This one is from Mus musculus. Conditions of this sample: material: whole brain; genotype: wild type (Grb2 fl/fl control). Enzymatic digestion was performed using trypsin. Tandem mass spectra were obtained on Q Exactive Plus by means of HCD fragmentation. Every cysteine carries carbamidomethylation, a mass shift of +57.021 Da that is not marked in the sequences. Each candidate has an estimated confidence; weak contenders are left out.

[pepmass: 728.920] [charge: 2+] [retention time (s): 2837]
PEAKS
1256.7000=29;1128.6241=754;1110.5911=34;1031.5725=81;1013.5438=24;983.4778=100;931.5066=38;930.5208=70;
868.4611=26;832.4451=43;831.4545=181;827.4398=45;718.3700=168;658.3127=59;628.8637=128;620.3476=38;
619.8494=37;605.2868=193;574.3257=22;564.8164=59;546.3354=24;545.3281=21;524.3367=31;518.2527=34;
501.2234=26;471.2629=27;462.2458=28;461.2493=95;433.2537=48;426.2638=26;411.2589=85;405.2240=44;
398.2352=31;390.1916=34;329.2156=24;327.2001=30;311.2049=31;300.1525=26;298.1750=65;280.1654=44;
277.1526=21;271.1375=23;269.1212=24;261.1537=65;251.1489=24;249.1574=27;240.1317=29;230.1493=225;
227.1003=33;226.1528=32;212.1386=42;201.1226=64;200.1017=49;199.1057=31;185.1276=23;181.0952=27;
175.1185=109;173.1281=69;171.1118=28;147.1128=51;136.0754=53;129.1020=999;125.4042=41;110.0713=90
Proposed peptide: VTKPTVIISQEGGK
Confidence: 99%
Mods: none; Elemental formula: C64H113N17O21; Theoretical neutral mass: 1455.8297 Da; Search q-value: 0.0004; Measured neutral mass: 1455.825 Da
Identified fragments:
y1 +K: 147.1128
y3 +GG: 261.1537
y4 +E: 390.1916
y5 +Q: 518.2527
y6 +S: 605.2868
y7 +I: 718.3700
y8 +I: 831.4545
y9 +V: 930.5208
y10 +T: 1031.5725
y11 +P: 1128.6241
y11^2+: 564.8164
y12 +K: 1256.7000
y12^2+: 628.8637
b2 +VT: 201.1226
b3 +K: 329.2156
b4 +P: 426.2638
y1-18: 129.1020
y5-17: 501.2234
y10-18: 1013.5438
y12-18^2+: 619.8494
y12-17^2+: 620.3476
b3-18: 311.2049
a2: 173.1281
internal PT-28: 171.1118
internal PT-18: 181.0952
internal PT: 199.1057
internal TK-18: 212.1386
internal KP: 226.1528
internal TK: 230.1493
internal PTV-18: 280.1654
internal PTV: 298.1750
internal TKP: 327.2001
internal PTVI: 411.2589